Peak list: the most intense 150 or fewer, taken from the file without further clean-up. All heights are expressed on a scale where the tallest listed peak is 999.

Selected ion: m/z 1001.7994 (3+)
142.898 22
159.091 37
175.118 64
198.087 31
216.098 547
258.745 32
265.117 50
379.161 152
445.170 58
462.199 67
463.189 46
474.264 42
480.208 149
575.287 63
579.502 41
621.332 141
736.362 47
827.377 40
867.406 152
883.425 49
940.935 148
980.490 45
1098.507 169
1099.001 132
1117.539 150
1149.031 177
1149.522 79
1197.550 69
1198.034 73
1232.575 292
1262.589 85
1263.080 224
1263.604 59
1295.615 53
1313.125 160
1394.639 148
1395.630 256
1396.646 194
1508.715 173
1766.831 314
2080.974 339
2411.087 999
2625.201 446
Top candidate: TNYTLNTDSLDWALYDHLMDFLADR, firm
Mods: none
Monoisotopic mass: 3002.3756 Da
Share of listed intensity explained: 85%
Bond coverage: 19 of 24
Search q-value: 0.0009
Protein's organism: Homo sapiens
Measured neutral mass: 3002.376 Da
Stretches of unproven order: T1-N2, S9-L10, W12-A13, L22-D24
Peak assignments: 159.091: W immonium | 175.118: y1+ | 198.087: b2-H2O+ | 216.098: b2+ | 265.117: internal-YT | 379.161: b3+ | 462.199: b4-H2O+ | 463.189: b4-NH3+ | 474.264: y4+ | 480.208: b4+ | 575.287: b5-H2O+ | 621.332: y5+ | 736.362: y6+ | 867.406: y7+ | 883.425: y14++ | 940.935: y15++ | 980.490: y8+ | 1098.507: y18++ | 1099.001: y18++ M+1 | 1117.539: y9+ | 1149.031: y19++ | 1197.550: y20-NH3++ | 1232.575: y10+ | 1262.589: y21++ | 1263.080: y21++ M+1 | 1313.125: y22++ | 1394.639: y23++ | 1395.630: y11+ | 1508.715: y12+ | 2080.974: y17+ | 2411.087: y20+ | 2625.201: y22+

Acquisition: Material from Homo sapiens was analysed. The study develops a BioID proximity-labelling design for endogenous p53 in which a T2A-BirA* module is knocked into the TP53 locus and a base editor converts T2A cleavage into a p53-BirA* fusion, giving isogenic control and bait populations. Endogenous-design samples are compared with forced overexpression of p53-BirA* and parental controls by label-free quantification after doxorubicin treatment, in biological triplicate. The sample: strain: HCT116; material: cells; treatment: doxorubicin and biotin; dose: doxorubicin 1 µM; biotin 50 µM; time: 24 h; medium: McCoy's 5A with dialyzed FBS; extract: streptavidin enrichment of biotinylated proteins. Proteins were proteolysed with trypsin. Data were collected on Q Exactive. These are deconvoluted peaks, so an ion of higher charge, the precursor included, can appear at its 1+ m/z.